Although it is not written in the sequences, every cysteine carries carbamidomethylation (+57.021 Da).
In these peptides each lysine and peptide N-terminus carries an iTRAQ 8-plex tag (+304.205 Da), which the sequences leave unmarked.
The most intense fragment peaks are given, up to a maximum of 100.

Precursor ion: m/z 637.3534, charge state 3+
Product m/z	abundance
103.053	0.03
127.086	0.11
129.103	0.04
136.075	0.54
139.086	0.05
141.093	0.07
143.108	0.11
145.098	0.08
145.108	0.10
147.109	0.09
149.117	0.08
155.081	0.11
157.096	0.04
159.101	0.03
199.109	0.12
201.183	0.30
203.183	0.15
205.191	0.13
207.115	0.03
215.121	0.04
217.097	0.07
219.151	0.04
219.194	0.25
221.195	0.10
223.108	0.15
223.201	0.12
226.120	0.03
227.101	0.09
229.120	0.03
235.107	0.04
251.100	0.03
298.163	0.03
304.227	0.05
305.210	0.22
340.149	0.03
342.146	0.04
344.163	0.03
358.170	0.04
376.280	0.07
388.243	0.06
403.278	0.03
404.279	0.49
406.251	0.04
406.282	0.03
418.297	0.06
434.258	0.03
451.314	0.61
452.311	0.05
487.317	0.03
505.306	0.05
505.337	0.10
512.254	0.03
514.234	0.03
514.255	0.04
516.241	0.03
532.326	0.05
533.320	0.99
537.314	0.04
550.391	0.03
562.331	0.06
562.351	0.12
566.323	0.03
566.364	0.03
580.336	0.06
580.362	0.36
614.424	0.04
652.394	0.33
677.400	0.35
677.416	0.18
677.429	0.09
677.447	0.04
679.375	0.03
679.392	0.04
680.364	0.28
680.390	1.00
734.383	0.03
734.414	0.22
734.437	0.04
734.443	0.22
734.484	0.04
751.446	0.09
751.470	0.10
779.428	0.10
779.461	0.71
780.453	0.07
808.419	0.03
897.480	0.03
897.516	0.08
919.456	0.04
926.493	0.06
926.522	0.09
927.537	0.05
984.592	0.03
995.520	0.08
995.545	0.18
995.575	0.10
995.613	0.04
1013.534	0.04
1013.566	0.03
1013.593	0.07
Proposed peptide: VEFVFSYGPEK
Assignment confidence: very high, 99%
Chemical formula: C77[13C]14H136N18[15N]2O24 | Calculated monoisotopic mass: 1909.0447 Da | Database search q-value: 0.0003 | Source protein: Tensin 1 (TNS1, A0ABI7Y9K7) | Measured neutral mass: 1909.038 Da | Residues the ladder does not order: none
Ions assigned: b3 at 680.390, b2 at 533.320, b4 at 779.461, y1 at 451.314, imm. Y at 136.075, b1 at 404.279, y2 at 580.362, a3 at 652.394, y9-H2O^2 at 680.364, b6-H2O at 995.545, y3 at 677.416, y2-H2O at 562.351, internal PE-CO at 199.109, internal GP at 155.081, internal GP-CO at 127.086, a4 at 751.470, a2 at 505.337, internal PE at 227.101, b5 at 926.522, y5 at 897.516, a1 at 376.280, internal FS-H2O at 217.097, internal FS at 235.107, y4 at 734.437, internal FS-CO at 207.115, b6 at 1013.566

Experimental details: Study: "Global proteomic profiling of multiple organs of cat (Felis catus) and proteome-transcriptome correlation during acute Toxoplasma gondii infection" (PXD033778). The sample analysed here came from Felis catus. Proteins were proteolysed with trypsin. Mass spectrometer used: TripleTOF 5600.